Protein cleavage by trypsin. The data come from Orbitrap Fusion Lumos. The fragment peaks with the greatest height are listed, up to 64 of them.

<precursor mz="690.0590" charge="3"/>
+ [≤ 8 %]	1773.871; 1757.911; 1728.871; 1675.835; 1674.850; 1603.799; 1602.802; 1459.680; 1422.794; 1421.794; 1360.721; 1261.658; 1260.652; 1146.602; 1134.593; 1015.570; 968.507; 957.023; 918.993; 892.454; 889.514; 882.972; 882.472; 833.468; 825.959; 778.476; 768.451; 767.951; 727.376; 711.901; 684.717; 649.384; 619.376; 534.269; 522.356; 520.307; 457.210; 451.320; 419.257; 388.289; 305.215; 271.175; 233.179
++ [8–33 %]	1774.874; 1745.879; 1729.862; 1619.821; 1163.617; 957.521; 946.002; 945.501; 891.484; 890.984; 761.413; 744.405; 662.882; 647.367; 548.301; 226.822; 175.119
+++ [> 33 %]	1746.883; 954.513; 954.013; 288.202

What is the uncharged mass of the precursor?
2067.155 Da, the result of (m/z minus 1.00728) times 3.

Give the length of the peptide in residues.
Residues: 12.

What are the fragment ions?
- 175.119: y1+
- 271.175: y2-NH3+
- 288.202: y2+
- 305.215: whole tag
- 419.257: b1+
- 457.210: internal PIMD
- 520.307: a2+
- 534.269: y4+
- 548.301: b2+
- 619.376: a3+
- 647.367: b3+
- 662.882: b6++
- 727.376: y6-NH3+
- 744.405: y6+
- 761.413: b4+
- 767.951: b8++
- 768.451: b8++ 13C
- 833.468: b9++
- 882.472: b10-NH3++
- 882.972: b10-NH3++ 13C
- 890.984: b10++
- 891.484: b10++ 13C
- 892.454: b5+
- 1421.794: b7+
- 1422.794: b7+ 13C

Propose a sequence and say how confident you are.
[+304.2071]-NEVNMK[+304.2071]PIMDLR
Estimated confidence: 99%

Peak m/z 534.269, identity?
m/z 534.269 corresponds to y4+, i.e. the last 4 residues (MDLR), charge 1+.

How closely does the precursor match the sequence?
Theory gives m/z 690.0561; the error is then +4.1 ppm.

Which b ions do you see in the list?
b1, b2, b3, b4, b5, b6, b7, b8, b9 and b10.

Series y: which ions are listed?
y1, y2, y4 and y6.